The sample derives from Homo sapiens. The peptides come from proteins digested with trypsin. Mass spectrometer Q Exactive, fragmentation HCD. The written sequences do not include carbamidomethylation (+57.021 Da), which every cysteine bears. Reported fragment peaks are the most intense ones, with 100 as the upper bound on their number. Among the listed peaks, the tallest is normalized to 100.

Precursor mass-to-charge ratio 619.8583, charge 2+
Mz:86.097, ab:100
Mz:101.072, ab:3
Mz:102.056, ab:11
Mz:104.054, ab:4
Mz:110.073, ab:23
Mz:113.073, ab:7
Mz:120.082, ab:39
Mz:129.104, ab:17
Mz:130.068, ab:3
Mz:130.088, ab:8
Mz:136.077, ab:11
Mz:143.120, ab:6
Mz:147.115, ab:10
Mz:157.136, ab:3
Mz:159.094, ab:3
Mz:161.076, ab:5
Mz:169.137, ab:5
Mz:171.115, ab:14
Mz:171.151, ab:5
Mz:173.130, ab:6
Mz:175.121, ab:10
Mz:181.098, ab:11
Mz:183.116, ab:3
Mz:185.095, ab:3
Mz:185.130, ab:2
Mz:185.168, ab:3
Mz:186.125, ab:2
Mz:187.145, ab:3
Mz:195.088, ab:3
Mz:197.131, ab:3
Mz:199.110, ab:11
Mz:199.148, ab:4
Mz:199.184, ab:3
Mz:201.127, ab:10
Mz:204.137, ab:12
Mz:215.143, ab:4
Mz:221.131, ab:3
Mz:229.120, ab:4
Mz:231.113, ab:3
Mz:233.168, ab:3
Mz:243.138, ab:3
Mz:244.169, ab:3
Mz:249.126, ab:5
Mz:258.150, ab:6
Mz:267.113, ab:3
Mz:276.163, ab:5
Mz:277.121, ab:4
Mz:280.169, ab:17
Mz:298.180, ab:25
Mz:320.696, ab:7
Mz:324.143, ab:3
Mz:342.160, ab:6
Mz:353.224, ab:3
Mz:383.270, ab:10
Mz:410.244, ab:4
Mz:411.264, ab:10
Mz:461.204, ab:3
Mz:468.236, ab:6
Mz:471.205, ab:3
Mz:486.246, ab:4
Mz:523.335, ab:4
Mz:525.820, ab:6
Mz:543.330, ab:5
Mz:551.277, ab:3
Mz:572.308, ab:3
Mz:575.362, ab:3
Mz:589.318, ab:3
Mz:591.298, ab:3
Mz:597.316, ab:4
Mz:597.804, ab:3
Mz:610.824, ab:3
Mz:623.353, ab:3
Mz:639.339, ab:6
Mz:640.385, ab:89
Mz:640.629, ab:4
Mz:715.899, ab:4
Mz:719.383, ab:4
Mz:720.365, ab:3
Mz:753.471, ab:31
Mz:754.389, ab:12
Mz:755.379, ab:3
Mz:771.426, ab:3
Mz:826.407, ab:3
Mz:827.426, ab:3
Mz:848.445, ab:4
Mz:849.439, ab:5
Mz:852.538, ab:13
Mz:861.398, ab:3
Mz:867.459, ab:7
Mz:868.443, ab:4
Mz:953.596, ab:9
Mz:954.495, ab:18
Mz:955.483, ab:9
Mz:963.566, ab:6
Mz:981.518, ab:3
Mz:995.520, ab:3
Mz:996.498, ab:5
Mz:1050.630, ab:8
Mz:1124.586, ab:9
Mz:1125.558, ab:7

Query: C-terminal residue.
R, that is, arginine.

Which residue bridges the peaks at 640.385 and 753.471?
Delta = 113.086; match: leucine or isoleucine (L/I) (residue mass 113.084).

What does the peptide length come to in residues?
Peptide length = 12 residues.

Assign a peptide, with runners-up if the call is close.
GMPTVIPPGLTR
Match probability: 99%

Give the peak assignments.
- immonium L/I, 86.097
- y6, 640.385
- y7, 753.471
- int PTV, 298.180
- int PTV-H2O, 280.169
- y8, 852.538
- int PTVI, 411.264
- y1, 175.121
- y9, 953.596
- y10, 1050.630
- y6++, 320.696
- b5-H2O, 468.236
- y10++, 525.820
- y5, 543.330
- a2, 161.076
- immonium M, 104.054
- b5, 486.246
- y6-NH3, 623.353

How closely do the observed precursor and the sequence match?
The calculated m/z comes out at 619.8499, for an error of +13.5 ppm.